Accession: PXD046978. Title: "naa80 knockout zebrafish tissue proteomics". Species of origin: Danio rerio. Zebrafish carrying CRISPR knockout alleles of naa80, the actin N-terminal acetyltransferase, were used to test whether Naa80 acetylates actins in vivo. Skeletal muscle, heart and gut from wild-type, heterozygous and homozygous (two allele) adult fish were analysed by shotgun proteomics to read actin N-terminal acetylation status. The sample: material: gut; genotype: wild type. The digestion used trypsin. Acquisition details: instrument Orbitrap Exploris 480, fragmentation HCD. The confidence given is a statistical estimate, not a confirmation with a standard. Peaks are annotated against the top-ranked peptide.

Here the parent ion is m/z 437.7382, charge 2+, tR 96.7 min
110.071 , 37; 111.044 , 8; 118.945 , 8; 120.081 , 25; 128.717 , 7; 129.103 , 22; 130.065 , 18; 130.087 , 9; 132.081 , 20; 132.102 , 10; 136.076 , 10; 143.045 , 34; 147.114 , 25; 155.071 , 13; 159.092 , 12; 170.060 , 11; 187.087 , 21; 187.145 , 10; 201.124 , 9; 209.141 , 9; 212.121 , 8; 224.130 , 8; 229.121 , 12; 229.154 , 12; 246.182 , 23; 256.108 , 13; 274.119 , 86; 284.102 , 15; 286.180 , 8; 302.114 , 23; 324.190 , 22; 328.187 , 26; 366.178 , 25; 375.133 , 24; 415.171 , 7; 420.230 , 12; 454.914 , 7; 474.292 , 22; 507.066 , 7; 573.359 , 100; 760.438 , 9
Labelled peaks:
  147.114 y1
  246.182 y2
  474.292 y4
  573.359 y5
  302.114 b2
  129.103 y1-H2O
  130.087 y1-NH3
  229.154 y2-NH3
  284.102 b2-H2O
  274.119 a2
  201.124 internal DI-CO
  229.121 internal DI
  328.187 internal VDI
  159.092 imm(W)
Match: DWVDIVK
Chance of being right: 0.95
Monoisotopic mass: 873.4596 Da
Backbone bonds with an ion: 4 of 6
From protein: Small ribosomal subunit protein eS19 (rps19, A0A0R4IJ49)
Location: 39-45
Protein's organism: Danio rerio
Precursor neutral mass: 873.462 Da
Order taken from the database: D1-W2, D4-I5